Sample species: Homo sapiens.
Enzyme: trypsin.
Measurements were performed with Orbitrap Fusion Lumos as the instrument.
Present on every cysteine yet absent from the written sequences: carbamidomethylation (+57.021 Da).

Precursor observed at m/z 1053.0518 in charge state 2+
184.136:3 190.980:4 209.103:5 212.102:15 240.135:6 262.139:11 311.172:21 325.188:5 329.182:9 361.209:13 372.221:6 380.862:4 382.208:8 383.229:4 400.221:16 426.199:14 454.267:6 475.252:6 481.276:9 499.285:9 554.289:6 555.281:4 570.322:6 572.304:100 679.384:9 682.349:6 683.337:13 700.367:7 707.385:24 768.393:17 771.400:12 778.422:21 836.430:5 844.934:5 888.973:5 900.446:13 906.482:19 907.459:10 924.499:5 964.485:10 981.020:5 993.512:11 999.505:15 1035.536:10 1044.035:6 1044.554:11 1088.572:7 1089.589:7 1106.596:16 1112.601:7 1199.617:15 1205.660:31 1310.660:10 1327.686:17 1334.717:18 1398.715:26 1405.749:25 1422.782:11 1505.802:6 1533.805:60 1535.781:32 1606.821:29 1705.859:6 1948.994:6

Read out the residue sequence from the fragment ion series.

The precursor at m/z 1053.0518, charge 2+, has a neutral mass of 2104.089 Da.

y ions in order from the C-terminus, measured from water plus a proton (19.018):
y2 262.139: +243.121 = a gap that could be D + K, or R + S
y3 361.209: +99.070 = V
y4 475.252: +114.043 = N
y5 572.304: +97.052 = P
y6 700.367: +128.063 = Q
y7 771.400: +71.033 = A
y8 900.446: +129.046 = E
y9 999.505: +99.059 = V
y10 1112.601: +113.096 = L/I
y11 1199.617: +87.016 = S
y12 1327.686: +128.069 = Q
y13 1398.715: +71.029 = A
y14 1535.781: +137.066 = H
y15 1606.821: +71.040 = A
Gap between the last y ion and the whole peptide (MH+): 498.28 = a gap, left open

Take a proton (1.007) as the start and read the b series from the N-terminus:
b? 329.182: +328.175 = a gap, left open
b? 400.221: +71.039 = A
b? 499.285: +99.064 = V
b? 570.322: +71.037 = A
b? 707.385: +137.063 = H
b? 778.422: +71.037 = A
b? 906.482: +128.060 = Q
b? 993.512: +87.030 = S
b? 1106.596: +113.084 = L/I
b? 1205.660: +99.064 = V
b? 1334.717: +129.057 = E
b? 1405.749: +71.032 = A
b? 1533.805: +128.056 = Q

From these steps alone: [gap 328.175]AVAHAQSLVEAQPNV[gap 243.121]. L is written for L/I.

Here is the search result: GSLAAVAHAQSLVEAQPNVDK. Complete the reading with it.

- GSLA: calculated 328.175, observed 328.175
- DK: calculated 243.122, observed 243.121
Calculated mass 2104.091 Da; observed 2104.089 Da.

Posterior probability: 99%
Ion assignments: y2 262.139 | y3 361.209 | y4 475.252 | y5 572.304 | y6 700.367 | y7 771.400 | y8 900.446 | y9 999.505 | y10 1112.601 | y11 1199.617 | y12 1327.686 | y13 1398.715 | y14 1535.781 | y14++ 768.393 | y15 1606.821 | y16 1705.859 | y17++ 888.973 | y18++ 924.499 | y19++ 981.020 | b4 329.182 | b5 400.221 | b6 499.285 | b7 570.322 | b8 707.385 | b9 778.422 | b10 906.482 | b11 993.512 | b12 1106.596 | b13 1205.660 | b14 1334.717 | b15 1405.749 | b16 1533.805 | y5-H2O 554.289 | y5-NH3 555.281 | y6-H2O 682.349 | y6-NH3 683.337 | y12-NH3 1310.660 | y16-NH3++ 844.934 | b3-H2O 240.135 | b4-H2O 311.172 | b5-H2O 382.208 | b6-H2O 481.276 | b12-H2O 1088.572 | b12-NH3 1089.589 | a16 1505.802 | p-H2O++ 1044.035 | p-NH3++ 1044.554 | internal AH 209.103 | internal PN 212.102 | internal EAQP 426.199